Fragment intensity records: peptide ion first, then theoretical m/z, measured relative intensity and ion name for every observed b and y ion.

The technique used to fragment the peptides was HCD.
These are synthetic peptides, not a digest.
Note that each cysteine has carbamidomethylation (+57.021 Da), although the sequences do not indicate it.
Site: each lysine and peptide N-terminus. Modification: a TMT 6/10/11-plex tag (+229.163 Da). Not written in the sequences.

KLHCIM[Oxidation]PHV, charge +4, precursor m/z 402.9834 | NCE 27
419.289 | 100 [b3^2]; 350.760 | 32 [b2^2]; 499.305 | 31 [b4^2]; 352.198 | 30 [y3]; 333.205 | 25 [b4^3]; 255.145 | 21 [y2]
419.912 | 18 [b6^3]; 629.364 | 17 [b6^2]; 118.086 | 13 [y1]; 279.862 | 11 [b3^3]; 370.900 | 11 [b5^3]; 294.218 | 10 [b1^2]
497.949 | 10 [b8^3]; 555.847 | 9 [b5^2]; 386.678 | 8 [y6^2]; 499.233 | 6 [y4]; 612.317 | 5 [y5]; 772.348 | 5 [y6]

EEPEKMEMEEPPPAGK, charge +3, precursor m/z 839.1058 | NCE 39
698.440 | 100 [y5]; 601.387 | 98 [y4]; 795.493 | 89 [y6]; 349.724 | 67 [y5^2]; 666.349 | 55 [b7^2]; 488.255 | 45 [b2]
860.912 | 41 [b10^2]; 301.197 | 39 [y4^2]; 433.297 | 37 [y2]; 376.276 | 32 [y1]; 359.213 | 30 [b1]; 731.870 | 26 [b8^2]
504.334 | 25 [y3]; 398.250 | 20 [y6^2]; 909.439 | 20 [b11^2]; 714.351 | 17 [b4]; 536.308 | 14 [b5^2]; 601.828 | 14 [b6^2]
1071.609 | 6 [b5]; 1014.531 | 5 [y14^2]; 924.535 | 4 [y7]; 1202.649 | 4 [b6]; 1331.692 | 4 [b7]; 1591.775 | 4 [b9]
1720.817 | 4 [b10]; 901.483 | 3 [y12^2]

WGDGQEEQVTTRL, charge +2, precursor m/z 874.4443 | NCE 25
1160.591 | 100 [y10]; 588.298 | 93 [b3]; 808.897 | 24 [b12^2]; 846.468 | 19 [y7]; 1031.463 | 18 [b7]; 717.425 | 16 [y6]
1332.639 | 15 [y12]; 416.250 | 14 [b1]; 902.421 | 13 [b6]; 1258.590 | 13 [b9]; 1159.522 | 9 [b8]; 473.271 | 8 [b2]
490.298 | 7 [y4]; 773.378 | 4 [b5]; 1359.638 | 4 [b10]; 389.251 | 3 [y3]; 975.511 | 3 [y8]; 1275.618 | 3 [y11]
288.203 | 1 [y2]

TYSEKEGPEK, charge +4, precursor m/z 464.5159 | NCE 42
376.276 | 100 [y1]; 505.318 | 90 [y2]; 494.281 | 88 [b2]; 602.371 | 56 [y3]; 659.393 | 39 [y4]; 573.350 | 33 [y6^2]
301.689 | 31 [y3^2]; 534.310 | 28 [b5^2]; 681.387 | 24 [y8^2]; 598.832 | 19 [b6^2]; 581.313 | 18 [b3]; 627.343 | 15 [b7^2]
710.356 | 9 [b4]; 788.435 | 7 [y5]; 637.871 | 6 [y7^2]

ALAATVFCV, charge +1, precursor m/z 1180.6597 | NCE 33
657.413 | 100 [b5]; 556.366 | 73 [b4]; 485.328 | 70 [b3]; 414.291 | 49 [b2]; 756.482 | 47 [b6]; 301.207 | 35 [b1]
903.550 | 22 [b7]; 278.117 | 7 [y2]; 1063.581 | 6 [b8]; 425.185 | 4 [y3]

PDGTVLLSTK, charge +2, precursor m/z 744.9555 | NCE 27
442.250 | 100 [b2]; 1047.661 | 42 [y8]; 376.276 | 33 [y1]; 564.355 | 32 [y3]; 677.440 | 24 [y4]; 812.472 | 24 [b6]
790.524 | 23 [y5]; 699.387 | 22 [b5]; 925.556 | 18 [b7]; 477.323 | 15 [y2]; 600.319 | 13 [b4]; 889.592 | 9 [y6]
1012.588 | 6 [b8]; 499.271 | 5 [b3]

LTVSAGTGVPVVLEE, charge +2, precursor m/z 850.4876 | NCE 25
1015.599 | 100 [b9]; 685.377 | 45 [y6]; 916.530 | 13 [b8]; 390.187 | 11 [y3]; 1211.720 | 10 [b11]; 277.103 | 8 [y2]
489.255 | 8 [y4]; 1310.788 | 8 [b12]; 859.509 | 6 [b7]; 543.370 | 4 [b3]; 701.440 | 3 [b5]; 1423.872 | 3 [b13]
343.254 | 2 [b1]; 630.402 | 2 [b4]; 758.461 | 2 [b6]; 841.467 | 2 [y8]; 148.060 | 1 [y1]

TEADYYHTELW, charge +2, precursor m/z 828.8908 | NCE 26
670.304 | 100 [b9^2]; 726.846 | 73 [b10^2]; 972.451 | 48 [b6]; 605.783 | 32 [b8^2]; 555.259 | 29 [b7^2]; 646.325 | 23 [b4]
809.388 | 21 [b5]; 1109.510 | 14 [b7]; 685.330 | 8 [y5]; 318.181 | 5 [y2]; 205.097 | 4 [y1]; 1011.457 | 4 [y7]
460.260 | 2 [b2]; 548.271 | 2 [y4]; 1210.558 | 2 [b8]; 331.218 | 1 [b1]

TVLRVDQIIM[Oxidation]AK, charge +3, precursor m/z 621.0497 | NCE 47
457.287 | 100 [b6^2]; 430.286 | 40 [b2]; 376.276 | 32 [y1]; 447.313 | 32 [y2]; 521.316 | 31 [b7^2]; 543.370 | 23 [b3]
331.218 | 21 [b1]; 350.239 | 21 [b4^2]; 913.567 | 15 [b6]; 577.858 | 10 [b8^2]; 634.400 | 7 [b9^2]; 820.516 | 7 [y5]
1041.625 | 6 [b7]; 399.774 | 3 [b5^2]; 1154.709 | 3 [b8]; 699.471 | 2 [b4]; 707.432 | 2 [y4]; 798.540 | 2 [b5]
1267.794 | 2 [b9]

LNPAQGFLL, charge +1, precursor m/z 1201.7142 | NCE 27
1070.620 | 100 [b8]; 957.536 | 95 [b7]; 457.297 | 91 [b2]; 753.446 | 88 [b5]; 625.387 | 55 [b4]; 745.424 | 52 [y7]
810.467 | 36 [b6]; 343.254 | 22 [b1]; 859.467 | 19 [y8]; 554.350 | 8 [b3]; 577.334 | 6 [y5]

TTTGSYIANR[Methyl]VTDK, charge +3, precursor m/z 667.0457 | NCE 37
376.276 | 100 [y1]; 812.431 | 93 [b13^2]; 592.350 | 67 [y3]; 691.419 | 56 [y4]; 840.430 | 54 [b6]; 834.960 | 40 [y13^2]
677.367 | 33 [b5]; 331.218 | 28 [b1]; 953.514 | 23 [b7]; 491.303 | 20 [y2]; 733.912 | 18 [y11^2]; 784.436 | 16 [y12^2]
432.266 | 15 [b2]; 1024.551 | 15 [b8]; 654.859 | 14 [b10^2]; 590.335 | 11 [b4]; 533.313 | 8 [b3]; 1138.594 | 8 [b9]
431.271 | 5 [y5^2]; 523.811 | 5 [y7^2]; 705.401 | 5 [y10^2]; 488.293 | 3 [y6^2]; 580.353 | 3 [y8^2]